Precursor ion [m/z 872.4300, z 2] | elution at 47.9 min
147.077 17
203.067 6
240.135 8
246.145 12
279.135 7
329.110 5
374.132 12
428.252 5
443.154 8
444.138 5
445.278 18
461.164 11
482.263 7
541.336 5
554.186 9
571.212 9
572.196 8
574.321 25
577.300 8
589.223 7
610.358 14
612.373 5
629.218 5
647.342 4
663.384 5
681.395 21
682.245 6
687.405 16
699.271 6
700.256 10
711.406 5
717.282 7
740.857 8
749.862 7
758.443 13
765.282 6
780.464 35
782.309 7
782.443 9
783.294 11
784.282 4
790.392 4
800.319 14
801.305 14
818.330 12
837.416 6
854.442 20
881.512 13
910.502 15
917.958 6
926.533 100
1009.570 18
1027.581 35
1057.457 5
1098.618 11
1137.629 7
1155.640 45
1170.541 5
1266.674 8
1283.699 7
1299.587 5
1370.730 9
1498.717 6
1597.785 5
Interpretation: SDGNSQGATPAAIEKAVQ
Confidence in the match: near certain
PTMs: none | Elemental formula: C71H118N22O29 | Calculated monoisotopic mass: 1742.8435 Da | Error: +1.1 ppm | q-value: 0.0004 | From protein: Collagen alpha-1(VI) chain (COL6A1, P12109) | Residues: 943-960 | Peptide ends: one end was not made by the enzyme | Order taken from the database: S1-D2, G3-N4, P10-A11, K15-A16
Matched peaks:
147.077  y1+
246.145  y2+
445.278  y4+
574.321  y5+
687.405  y6+
758.443  y7+
926.533  y9+
1027.581  y10+
1098.618  y11+
1155.640  y12+
1283.699  y13+
1370.730  y14+
203.067  b2+
374.132  b4+
461.164  b5+
589.223  b6+
717.282  b8+
818.330  b9+
1057.457  b12+
1170.541  b13+
1299.587  b14+
1498.717  b16+
749.862  b16++
1597.785  b17+
428.252  y4-NH3+
1009.570  y10-H2O+
1137.629  y12-H2O+
1266.674  y13-NH3+
443.154  b5-H2O+
444.138  b5-NH3+
571.212  b6-H2O+
572.196  b6-NH3+
629.218  b7-NH3+
699.271  b8-H2O+
700.256  b8-NH3+
800.319  b9-H2O+
801.305  b9-NH3+
740.857  b16-H2O++
790.392  b17-H2O++
240.135  internal-PAA
482.263  internal-PAAIE
610.358  internal-PAAIEK

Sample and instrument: Taxon: Homo sapiens. Recorded for this sample: method: Orbitrap Fusion Lumos, chymotrypsin digest, EThcD. The protease used was chymotrypsin. How were the ions fragmented? By HCD.